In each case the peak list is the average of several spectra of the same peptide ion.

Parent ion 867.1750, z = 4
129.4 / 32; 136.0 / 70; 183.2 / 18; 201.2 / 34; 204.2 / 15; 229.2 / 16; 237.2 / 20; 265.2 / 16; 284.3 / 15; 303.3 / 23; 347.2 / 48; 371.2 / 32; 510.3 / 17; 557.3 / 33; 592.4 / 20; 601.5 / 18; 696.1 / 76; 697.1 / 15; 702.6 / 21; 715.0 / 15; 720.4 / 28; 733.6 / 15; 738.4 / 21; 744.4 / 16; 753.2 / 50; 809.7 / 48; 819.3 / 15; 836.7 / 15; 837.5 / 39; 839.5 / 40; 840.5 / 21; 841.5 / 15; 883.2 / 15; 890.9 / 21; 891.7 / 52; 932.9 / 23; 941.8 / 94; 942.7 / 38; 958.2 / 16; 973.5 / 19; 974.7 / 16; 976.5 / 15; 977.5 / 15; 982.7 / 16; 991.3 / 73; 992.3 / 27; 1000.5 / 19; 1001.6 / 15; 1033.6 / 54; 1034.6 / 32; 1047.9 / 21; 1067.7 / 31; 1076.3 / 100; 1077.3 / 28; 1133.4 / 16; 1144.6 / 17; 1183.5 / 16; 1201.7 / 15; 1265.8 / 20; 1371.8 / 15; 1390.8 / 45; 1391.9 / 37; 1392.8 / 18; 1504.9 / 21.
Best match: EVC[Carbamidomethyl]EGYVYNSIGIVTYLN[Deamidated]PFIGHHNGDIVGK - fair; EVC[Carbamidomethyl]EGYVYN[Deamidated]SIGIVTYLNPFIGHHNGDIVGK - speculative; EVC[Carbamidomethyl]EGYVYNSIGIVTYLNPFIGHHN[Deamidated]GDIVGK - speculative
Peak assignments for the first candidate: 136.0 is Y immonium; 201.2 is a2; 204.2 is y2; 229.2 is b2; 303.3 is y3; 371.2 is b3-H2O; 557.3 is b5-H2O; 601.5 is b10²⁺; 696.1 is y13²⁺; 702.6 is y7; 720.4 is b6-H2O; 738.4 is b6; 809.7 is y15²⁺; 819.3 is b7-H2O; 837.5 is b7; 839.5 is y8; 840.5 is y8 13C; 891.7 is y16²⁺; 941.8 is y17²⁺; 976.5 is y9; 982.7 is y18-H2O²⁺; 991.3 is y18²⁺; 1000.5 is b8; 1033.6 is y10; 1034.6 is y10 13C; 1067.7 is y20-H2O²⁺; 1076.3 is y20²⁺; 1133.4 is y21²⁺; 1183.5 is b10-H2O; 1390.8 is y13; 1391.9 is y13 13C

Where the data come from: Organism(s): Zea mays. Fragmentation type: HCD. Fragment masses are of low resolution, good to about 0.5 m/z.